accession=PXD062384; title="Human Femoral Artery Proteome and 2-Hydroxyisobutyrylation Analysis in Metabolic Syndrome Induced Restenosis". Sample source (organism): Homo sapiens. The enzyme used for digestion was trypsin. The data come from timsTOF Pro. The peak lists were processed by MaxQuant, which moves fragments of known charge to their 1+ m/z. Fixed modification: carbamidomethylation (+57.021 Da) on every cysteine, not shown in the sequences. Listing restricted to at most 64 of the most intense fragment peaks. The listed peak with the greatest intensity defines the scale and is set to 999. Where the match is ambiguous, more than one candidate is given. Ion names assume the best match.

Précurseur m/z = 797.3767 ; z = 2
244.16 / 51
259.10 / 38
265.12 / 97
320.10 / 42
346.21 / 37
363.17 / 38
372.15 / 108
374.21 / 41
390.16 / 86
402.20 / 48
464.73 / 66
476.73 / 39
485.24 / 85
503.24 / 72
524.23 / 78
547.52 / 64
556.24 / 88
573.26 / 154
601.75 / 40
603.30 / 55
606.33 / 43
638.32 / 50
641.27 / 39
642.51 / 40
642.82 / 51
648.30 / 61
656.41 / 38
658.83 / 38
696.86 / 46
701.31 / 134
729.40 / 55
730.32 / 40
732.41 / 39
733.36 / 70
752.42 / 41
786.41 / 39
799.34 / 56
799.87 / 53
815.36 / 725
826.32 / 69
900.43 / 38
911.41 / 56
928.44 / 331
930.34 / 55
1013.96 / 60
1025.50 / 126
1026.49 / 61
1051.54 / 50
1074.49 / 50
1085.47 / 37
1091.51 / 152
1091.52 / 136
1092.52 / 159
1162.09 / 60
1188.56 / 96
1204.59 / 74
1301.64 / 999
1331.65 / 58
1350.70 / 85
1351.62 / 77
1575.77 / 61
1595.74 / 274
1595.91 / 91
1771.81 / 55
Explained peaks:
- 573.26: y4+
- 701.31: y5+ +Q
- 815.36: y6+ +N
- 928.44: y7+ +I
- 1091.51: y8+ +Y
- 1204.59: y9+ +L
- 1301.64: y10+ +P
- 390.16: b3+ +EYP
- 911.41: y7-NH3+
- 1074.49: y8-NH3+
- 372.15: b3-H2O+
- 485.24: b4-H2O+
- 648.30: b5-H2O+
- 265.12: a2+
- 374.21: internal YPL
Leading candidate: EYPLYINQTCHR
Certainty: very high, 99%
Alternative assignments: none found
Modified residues: only the fixed ones; Explained intensity: 50%; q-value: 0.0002; Taxon: Homo sapiens; Observed mass: 1592.739 Da; Residues whose order the peaks leave open: E1-Y2, T9-R12